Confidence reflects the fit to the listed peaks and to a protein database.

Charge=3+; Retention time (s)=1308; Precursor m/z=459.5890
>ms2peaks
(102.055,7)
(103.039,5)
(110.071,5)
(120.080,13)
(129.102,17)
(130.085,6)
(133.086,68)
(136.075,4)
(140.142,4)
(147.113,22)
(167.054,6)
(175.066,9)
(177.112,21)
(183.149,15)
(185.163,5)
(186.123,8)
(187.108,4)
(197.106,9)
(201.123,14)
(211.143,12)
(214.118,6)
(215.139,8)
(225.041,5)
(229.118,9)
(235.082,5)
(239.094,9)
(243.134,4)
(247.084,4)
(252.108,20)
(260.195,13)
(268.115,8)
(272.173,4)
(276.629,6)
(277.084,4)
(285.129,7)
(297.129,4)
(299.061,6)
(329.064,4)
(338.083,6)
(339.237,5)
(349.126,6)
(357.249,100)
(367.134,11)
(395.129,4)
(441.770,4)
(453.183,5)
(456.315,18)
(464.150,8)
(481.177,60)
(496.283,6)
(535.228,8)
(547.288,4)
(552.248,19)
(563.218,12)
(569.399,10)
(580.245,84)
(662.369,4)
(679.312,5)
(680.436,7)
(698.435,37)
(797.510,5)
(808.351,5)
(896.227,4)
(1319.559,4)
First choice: NHDNVVEIVPLK
Assignment confidence: very strong, 99%
Molecular formula: C61H101N17O19
Theoretical neutral mass: 1375.7460 Da
Specificity: one end was not made by the enzyme
Stretches of unproven order: N1-H2
Peak identities: E immonium = 102.06, H immonium = 110.07, y1-H2O = 129.10, y1-NH3 = 130.09, y1 = 147.11, b3-H2O²⁺ = 175.07, internal PL-CO = 183.15, internal NV-CO = 186.12, internal VE-CO = 201.12, internal PL = 211.14, internal NV = 214.12, internal EI-CO = 215.14, internal VE = 229.12, b2-NH3 = 235.08, internal EI = 243.13, b2 = 252.11, y2 = 260.20, y3-H2O = 339.24, b3-H2O = 349.13, y3 = 357.25, b3 = 367.13, a4 = 453.18, y4 = 456.32, b4-NH3 = 464.15, b4 = 481.18, a5 = 552.25, b5-NH3 = 563.22, y5 = 569.40, b5 = 580.25, b6 = 679.31, y6-H2O = 680.44, y6 = 698.44, y7 = 797.51, b7 = 808.35

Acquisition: The sample analysed here came from Mus musculus. Conditions of this sample: strain: C57BL/6N; material: colonic mucus, MUC2 gel band; genotype: wild type. The digesting enzyme was trypsin. Measurements were performed with Q Exactive HF as the instrument.